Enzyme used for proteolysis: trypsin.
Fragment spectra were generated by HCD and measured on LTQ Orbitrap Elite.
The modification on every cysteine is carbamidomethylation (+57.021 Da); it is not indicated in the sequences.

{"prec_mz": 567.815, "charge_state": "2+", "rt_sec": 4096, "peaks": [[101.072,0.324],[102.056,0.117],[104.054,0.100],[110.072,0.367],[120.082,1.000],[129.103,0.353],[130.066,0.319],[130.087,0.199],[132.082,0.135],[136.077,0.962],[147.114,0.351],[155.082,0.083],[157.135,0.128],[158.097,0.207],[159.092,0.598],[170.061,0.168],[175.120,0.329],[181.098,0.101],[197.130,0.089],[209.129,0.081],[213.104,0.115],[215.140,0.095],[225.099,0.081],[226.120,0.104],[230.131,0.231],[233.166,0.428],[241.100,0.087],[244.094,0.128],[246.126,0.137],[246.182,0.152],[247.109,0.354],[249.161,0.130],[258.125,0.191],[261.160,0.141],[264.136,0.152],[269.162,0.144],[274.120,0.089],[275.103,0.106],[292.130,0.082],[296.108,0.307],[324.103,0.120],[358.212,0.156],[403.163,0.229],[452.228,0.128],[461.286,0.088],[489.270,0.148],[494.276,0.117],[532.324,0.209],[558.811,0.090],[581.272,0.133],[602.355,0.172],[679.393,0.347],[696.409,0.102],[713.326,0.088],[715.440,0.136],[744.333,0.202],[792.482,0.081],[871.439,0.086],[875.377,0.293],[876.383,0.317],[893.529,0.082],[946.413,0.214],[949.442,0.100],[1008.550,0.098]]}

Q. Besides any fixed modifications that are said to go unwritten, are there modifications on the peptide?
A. No, none to report.

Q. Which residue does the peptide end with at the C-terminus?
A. Lysine, written K.

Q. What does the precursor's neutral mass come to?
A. 1133.615 Da, calculated as (m/z − 1.00728) × 2.

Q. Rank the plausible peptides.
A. QYQLLNEVK
Est. probability: 99%

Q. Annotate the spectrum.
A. 101.07: a1, 102.06: immonium E, 129.10: y1-H2O, 130.09: y1-NH3, 136.08: immonium Y, 147.11: y1, 246.18: y2, 264.14: a2, 274.12: b2-H2O, 275.10: b2-NH3, 292.13: b2, 403.16: b3-NH3, 489.27: y4, 558.81: precursor-H2O++, 602.36: y5, 715.44: y6, 871.44: b7-H2O